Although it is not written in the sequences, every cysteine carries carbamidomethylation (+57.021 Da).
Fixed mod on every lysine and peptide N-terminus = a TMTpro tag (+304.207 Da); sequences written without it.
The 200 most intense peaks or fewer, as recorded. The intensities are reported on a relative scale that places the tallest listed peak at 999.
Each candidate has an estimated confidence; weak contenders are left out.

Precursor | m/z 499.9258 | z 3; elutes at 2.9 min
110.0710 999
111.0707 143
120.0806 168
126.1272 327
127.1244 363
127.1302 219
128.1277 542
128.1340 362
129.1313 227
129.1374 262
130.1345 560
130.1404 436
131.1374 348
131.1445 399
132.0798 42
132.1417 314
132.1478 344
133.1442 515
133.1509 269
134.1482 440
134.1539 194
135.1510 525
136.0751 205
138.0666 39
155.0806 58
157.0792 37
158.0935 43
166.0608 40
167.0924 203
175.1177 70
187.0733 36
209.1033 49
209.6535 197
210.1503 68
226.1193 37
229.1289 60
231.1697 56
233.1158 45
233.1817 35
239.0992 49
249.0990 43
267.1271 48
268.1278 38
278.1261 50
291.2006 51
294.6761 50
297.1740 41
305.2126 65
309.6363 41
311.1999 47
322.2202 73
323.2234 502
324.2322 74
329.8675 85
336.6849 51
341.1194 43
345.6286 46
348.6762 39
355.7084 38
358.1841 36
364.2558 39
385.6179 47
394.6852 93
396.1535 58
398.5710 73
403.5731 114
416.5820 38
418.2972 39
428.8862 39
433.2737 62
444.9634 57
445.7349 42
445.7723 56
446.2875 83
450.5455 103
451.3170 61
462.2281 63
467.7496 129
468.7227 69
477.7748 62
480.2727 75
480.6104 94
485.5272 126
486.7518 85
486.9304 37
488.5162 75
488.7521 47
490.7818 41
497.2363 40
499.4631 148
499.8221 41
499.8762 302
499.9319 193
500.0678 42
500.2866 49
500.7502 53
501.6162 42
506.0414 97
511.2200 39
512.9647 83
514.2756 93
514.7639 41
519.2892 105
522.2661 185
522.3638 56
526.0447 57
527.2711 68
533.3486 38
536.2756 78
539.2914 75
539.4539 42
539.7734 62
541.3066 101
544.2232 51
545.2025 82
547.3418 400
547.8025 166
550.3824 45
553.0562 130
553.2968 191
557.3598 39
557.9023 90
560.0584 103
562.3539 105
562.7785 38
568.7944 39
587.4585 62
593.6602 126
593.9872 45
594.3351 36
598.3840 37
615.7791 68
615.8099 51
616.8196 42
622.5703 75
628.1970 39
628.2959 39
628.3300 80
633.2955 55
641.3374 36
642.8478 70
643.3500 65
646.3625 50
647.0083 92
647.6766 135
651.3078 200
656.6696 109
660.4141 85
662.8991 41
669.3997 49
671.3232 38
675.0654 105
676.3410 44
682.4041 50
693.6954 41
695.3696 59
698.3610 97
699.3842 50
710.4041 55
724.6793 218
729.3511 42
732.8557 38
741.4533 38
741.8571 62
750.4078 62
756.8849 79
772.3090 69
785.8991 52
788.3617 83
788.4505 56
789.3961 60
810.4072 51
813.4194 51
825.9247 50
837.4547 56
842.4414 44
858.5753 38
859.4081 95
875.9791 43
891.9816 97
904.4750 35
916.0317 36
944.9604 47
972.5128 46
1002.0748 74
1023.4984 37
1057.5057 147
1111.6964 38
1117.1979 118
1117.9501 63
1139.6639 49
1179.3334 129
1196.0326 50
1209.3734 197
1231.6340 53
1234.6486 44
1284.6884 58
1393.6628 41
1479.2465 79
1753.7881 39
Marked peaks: 175.1177: y1 +R, 522.2661: y4 +EFA, 651.3078: y5 +E, 788.3617: y6 +H, 394.6852: y6^2+, 547.3418: b2 +EL, 710.4041: b3 +Y, 488.7521: b5^2+ +HE, 158.0935: y1-17, 229.1289: y2-17, 633.2955: y5-18, 682.4041: a3, 396.1535: int HEE, 110.0710: immonium H, 120.0806: immonium F, 136.0751: immonium Y, 305.2126: cleaved tag, 126.1272: reporter ion, 127.1244: reporter ion, 127.1302: reporter ion, 128.1277: reporter ion, 128.1340: reporter ion, 129.1313: reporter ion, 129.1374: reporter ion, 130.1345: reporter ion, 130.1404: reporter ion, 131.1374: reporter ion, 131.1445: reporter ion, 132.1417: reporter ion, 132.1478: reporter ion, 133.1442: reporter ion, 133.1509: reporter ion, 134.1482: reporter ion, 134.1539: reporter ion, 135.1510: reporter ion
Likeliest peptide: ELYHEEFAR
Confidence in the match: 95%
PTMs: only the fixed ones
Molecular formula: C62[13C]7H101N15[15N]2O20
Theoretical neutral mass: 1496.7584 Da
Explained intensity: 45%
Bond coverage: 5 of 8
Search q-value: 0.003
Neutral mass: 1496.756 Da

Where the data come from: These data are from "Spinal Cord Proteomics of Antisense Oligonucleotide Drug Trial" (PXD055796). In terms of species, the sample is from Homo sapiens. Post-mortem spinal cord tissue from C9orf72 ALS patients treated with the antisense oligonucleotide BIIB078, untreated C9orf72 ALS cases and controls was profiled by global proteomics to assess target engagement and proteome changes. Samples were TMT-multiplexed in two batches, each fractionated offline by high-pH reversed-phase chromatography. Recorded for this sample: run type: fraction series; material: spinal cord tissue; extract: high-pH reversed-phase peptide fraction; fraction: 43. For digestion, trypsin was used. Instrument used: Orbitrap Astral. Fragmentation used: HCD.